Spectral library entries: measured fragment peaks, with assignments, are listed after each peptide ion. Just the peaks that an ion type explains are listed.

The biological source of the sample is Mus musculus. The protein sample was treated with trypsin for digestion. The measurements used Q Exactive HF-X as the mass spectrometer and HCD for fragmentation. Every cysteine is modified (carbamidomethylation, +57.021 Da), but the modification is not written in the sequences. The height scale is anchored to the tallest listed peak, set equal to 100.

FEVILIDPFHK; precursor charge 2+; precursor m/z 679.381
102.056 11 E immonium
110.072 18 H immonium
120.081 50 F immonium
129.103 29 y1-H2O
130.087 5 y1-NH3
147.113 13 y1
185.165 14 int. VI-CO
199.181 8 int. IL-CO
201.123 6 int. EV-CO
213.160 10 int. VI
217.135 5 int. PF-CO
227.176 6 int. IL
229.119 5 int. EV
245.130 5 int. PF
249.124 32 a2
277.119 100 b2
284.170 15 y2
376.187 58 b3
461.277 7 a4
489.272 11 b4
528.293 57 y4
602.357 4 b5
643.323 17 y5
756.405 27 y6
869.490 39 y7
982.579 24 y8
1081.643 12 y9
Conf.: 0.99

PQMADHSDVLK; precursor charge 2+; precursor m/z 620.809
104.053 6 M immonium
110.072 100 H immonium
129.103 25 y1-H2O
130.086 10 y1-NH3
147.113 21 y1
198.124 7 a2
226.119 27 b2
260.197 5 y2
441.673 9 b8 2+
491.213 5 b9 2+
543.230 5 b5
563.276 5 y10-H2O 2+
563.763 10 y10-NH3 2+
698.385 6 y6
882.347 6 b8
884.452 7 y8
981.412 5 b9
1015.477 17 y9
Conf.: 0.90